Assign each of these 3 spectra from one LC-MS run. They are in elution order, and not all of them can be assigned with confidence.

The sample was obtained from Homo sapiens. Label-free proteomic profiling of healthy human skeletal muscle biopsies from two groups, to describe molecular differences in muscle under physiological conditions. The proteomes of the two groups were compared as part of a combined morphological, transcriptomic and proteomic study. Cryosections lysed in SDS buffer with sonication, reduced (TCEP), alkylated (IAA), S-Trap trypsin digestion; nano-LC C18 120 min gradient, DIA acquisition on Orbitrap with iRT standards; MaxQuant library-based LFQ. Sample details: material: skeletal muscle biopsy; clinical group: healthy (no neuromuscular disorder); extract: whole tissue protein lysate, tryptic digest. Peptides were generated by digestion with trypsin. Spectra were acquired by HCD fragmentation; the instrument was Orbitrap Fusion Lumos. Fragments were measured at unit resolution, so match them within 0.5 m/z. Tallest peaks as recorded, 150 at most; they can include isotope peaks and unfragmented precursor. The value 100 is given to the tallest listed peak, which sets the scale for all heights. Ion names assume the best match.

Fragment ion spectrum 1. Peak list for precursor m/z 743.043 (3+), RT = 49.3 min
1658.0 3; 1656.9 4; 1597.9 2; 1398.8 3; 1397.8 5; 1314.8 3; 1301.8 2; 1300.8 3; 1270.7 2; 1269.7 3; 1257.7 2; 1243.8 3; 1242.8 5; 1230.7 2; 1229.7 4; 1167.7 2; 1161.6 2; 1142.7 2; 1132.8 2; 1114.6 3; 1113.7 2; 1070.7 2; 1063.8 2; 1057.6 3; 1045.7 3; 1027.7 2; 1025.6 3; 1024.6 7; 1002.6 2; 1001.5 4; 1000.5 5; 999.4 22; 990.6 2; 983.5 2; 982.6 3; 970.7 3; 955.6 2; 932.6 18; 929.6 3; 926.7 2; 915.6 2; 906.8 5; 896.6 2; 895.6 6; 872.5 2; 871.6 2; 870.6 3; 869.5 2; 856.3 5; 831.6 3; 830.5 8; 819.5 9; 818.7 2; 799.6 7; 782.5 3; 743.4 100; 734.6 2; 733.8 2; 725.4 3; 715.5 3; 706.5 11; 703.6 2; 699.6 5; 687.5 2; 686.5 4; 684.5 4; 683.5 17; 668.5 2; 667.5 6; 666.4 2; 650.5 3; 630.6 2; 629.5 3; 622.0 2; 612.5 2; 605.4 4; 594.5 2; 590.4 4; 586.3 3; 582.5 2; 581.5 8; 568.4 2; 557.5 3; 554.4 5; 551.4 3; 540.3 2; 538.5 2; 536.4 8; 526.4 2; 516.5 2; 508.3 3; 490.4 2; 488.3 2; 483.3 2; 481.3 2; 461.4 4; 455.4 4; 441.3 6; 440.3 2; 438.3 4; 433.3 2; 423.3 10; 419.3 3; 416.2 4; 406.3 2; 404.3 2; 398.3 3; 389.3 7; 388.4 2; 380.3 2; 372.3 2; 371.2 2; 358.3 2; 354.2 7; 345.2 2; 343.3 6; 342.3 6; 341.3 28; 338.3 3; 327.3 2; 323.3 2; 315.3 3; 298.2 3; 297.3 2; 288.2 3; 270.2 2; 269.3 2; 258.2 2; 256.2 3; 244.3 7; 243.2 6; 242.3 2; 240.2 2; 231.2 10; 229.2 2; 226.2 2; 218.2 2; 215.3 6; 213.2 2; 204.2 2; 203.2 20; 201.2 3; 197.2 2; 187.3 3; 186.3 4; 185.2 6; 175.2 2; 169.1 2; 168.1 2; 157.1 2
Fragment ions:
244.3	y(2)
341.3	y(3)
455.4	y(4)
586.3	y(5)
683.5	y(6)
929.6	y(8)
1057.6	y(9)
1269.7	y(11)
1597.9	y(14)
799.6	y(14)++
856.3	y(15)++
906.8	y(16)++
970.7	y(18)++
999.4	y(19)++
1063.8	y(20)++
231.2	b(2)
288.2	b(3)
345.2	b(4)
416.2	b(5)
226.2	y(2)-H2O
323.3	y(3)-H2O
438.3	y(4)-NH3
568.4	y(5)-H2O
213.2	b(2)-H2O
327.3	b(4)-H2O
398.3	b(5)-H2O
203.2	a(2)
830.5	y(7) or b(9)
684.5	y(6) isotope
1270.7	y(11) isotope
Likeliest peptide: TEGGATLTVKD[Dehydrated]DQVFPMNPPK
Probability: 0.40
Could also be: TEGGATLTVKDD[Dehydrated]QVFPMNPPK (0.40); TEGGATLT[Dehydrated]VKDDQVFPMNPPK (0.05)
Positional isomers that this scan does not fully resolve.
Protein's organism: Homo sapiens | Measured neutral mass: 2226.107 Da

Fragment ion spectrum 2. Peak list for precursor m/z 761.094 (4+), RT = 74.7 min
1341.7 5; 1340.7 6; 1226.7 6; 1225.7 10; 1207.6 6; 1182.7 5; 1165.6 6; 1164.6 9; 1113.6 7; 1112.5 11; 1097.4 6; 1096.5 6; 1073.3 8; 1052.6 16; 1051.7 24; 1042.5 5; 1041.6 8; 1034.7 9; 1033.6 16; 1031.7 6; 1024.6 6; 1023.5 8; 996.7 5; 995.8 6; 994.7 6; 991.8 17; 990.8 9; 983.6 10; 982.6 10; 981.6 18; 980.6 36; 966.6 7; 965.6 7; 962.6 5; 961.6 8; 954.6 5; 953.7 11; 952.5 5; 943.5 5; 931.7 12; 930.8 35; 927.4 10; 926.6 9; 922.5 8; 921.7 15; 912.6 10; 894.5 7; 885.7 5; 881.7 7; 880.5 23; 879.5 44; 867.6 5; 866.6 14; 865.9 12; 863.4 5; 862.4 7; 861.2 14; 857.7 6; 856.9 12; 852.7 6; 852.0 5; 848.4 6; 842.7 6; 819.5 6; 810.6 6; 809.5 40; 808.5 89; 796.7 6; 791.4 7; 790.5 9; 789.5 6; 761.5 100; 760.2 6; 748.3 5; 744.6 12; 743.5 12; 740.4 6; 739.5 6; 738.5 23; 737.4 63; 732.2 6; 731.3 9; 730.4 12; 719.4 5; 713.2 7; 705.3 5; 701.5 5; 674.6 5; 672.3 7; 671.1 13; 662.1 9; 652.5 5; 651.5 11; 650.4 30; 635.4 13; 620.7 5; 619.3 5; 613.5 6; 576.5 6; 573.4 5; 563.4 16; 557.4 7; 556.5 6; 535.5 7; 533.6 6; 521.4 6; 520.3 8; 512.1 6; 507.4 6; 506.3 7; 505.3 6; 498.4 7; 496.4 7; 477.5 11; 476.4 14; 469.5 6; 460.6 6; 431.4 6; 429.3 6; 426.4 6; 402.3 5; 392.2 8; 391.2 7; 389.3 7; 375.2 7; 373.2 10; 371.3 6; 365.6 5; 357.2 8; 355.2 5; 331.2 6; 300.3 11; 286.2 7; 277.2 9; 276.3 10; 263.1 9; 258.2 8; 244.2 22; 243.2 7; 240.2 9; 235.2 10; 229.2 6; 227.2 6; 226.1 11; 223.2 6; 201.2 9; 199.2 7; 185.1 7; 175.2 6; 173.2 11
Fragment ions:
276.3	y(2)
389.3	y(3)
476.4	y(4)
563.4	y(5)
650.4	y(6)
737.4	y(7)
808.5	y(8)
879.5	y(9)
980.6	y(10)
1051.7	y(11)
1182.7	y(12)
258.2	b(2)
1041.6	b(6)
1112.5	b(7)
1225.7	b(8)
1340.7	b(9)
671.1	b(9)++
865.9	b(12)++
930.8	b(13)++
719.4	y(7)-H2O
790.5	y(8)-H2O
1033.6	y(11)-H2O
240.2	b(2)-H2O
1023.5	b(6)-H2O
1207.6	b(8)-H2O
651.5	y(6) isotope
738.5	y(7) isotope
809.5	y(8) isotope
880.5	y(9) isotope
981.6	y(10) isotope
1024.6	b(6)-H2O isotope
1034.7	y(11)-H2O isotope
1042.5	b(6) isotope
1052.6	y(11) isotope
1113.6	b(7) isotope
1226.7	b(8) isotope
1341.7	b(9) isotope
Likeliest peptide: EKLC[Glutathione]YVALDFENEMATAASSSSLEK
Probability: 0.85
Could also be: none of these (0.15)
Calculated monoisotopic mass: 3040.3352 Da | Bonds covered: 17 of 24 | Measured neutral mass: 3040.347 Da

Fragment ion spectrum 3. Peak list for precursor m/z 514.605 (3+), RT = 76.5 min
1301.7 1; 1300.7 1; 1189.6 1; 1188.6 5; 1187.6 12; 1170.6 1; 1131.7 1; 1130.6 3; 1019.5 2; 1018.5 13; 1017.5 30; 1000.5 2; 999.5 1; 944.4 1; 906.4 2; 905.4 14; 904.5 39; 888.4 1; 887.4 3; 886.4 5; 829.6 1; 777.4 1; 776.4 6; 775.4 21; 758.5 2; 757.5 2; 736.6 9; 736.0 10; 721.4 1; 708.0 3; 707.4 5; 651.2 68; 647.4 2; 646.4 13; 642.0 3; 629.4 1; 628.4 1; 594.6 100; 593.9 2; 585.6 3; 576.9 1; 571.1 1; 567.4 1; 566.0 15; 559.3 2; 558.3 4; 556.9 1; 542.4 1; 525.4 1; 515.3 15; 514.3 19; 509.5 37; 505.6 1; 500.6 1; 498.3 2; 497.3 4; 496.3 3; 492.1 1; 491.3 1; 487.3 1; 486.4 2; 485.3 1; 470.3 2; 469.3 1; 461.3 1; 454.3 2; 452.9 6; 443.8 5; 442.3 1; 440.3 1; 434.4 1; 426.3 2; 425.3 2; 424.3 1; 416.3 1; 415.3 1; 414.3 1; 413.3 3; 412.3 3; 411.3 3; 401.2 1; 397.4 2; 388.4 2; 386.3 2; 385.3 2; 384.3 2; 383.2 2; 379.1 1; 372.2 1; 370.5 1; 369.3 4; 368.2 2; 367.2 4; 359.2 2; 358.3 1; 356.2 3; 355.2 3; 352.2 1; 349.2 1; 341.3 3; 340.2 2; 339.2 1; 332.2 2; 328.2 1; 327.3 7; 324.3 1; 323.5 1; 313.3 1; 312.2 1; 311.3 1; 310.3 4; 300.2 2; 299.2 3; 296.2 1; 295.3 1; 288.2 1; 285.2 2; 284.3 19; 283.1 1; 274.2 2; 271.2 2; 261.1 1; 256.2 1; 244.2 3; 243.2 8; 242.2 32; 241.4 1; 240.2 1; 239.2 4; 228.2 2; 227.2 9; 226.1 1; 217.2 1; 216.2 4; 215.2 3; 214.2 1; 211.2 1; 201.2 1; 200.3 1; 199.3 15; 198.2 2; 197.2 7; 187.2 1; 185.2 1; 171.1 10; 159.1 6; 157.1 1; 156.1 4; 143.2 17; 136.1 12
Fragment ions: nothing assigned
Likeliest peptide: unassigned
Measured neutral mass: 1540.793 Da